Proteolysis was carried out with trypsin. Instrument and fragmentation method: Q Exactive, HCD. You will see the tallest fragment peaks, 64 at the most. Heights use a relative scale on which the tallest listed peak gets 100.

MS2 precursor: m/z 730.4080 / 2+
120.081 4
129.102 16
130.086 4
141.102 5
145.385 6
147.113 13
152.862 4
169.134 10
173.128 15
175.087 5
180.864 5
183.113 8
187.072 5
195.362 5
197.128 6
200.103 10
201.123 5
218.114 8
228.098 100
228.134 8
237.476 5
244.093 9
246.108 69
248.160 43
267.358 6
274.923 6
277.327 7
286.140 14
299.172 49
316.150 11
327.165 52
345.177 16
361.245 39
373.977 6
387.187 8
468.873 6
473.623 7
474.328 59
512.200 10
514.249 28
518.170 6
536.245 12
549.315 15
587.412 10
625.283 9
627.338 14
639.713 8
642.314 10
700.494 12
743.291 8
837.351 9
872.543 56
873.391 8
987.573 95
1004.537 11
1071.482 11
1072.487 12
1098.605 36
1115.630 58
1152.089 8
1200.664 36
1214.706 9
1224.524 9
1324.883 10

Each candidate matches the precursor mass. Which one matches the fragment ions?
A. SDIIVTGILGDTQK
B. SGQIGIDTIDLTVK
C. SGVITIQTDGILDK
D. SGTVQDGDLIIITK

The peptide is SGTVQDGDLIIITK (D).

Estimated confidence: 99%
Identified fragments: {"y1-H2O": 129.102, "y1-NH3": 130.086, "y1": 147.113, "int(TV-CO)": 173.128, "int(TV-H2O)": 183.113, "int(TV)": 201.123, "a3": 218.114, "b3-H2O": 228.098, "int(VQ)": 228.134, "int(QD)": 244.093, "b3": 246.108, "y2": 248.160, "int(GDL)": 286.140, "b4-H2O": 327.165, "b4": 345.177, "y3": 361.245, "y4": 474.328, "y10-H2O^2": 549.315, "y5": 587.412, "y6": 700.494, "b8-NH3": 743.291, "y8": 872.543, "b9": 873.391, "y9": 987.573, "y10-NH3": 1098.605, "y10": 1115.630, "y11": 1214.706}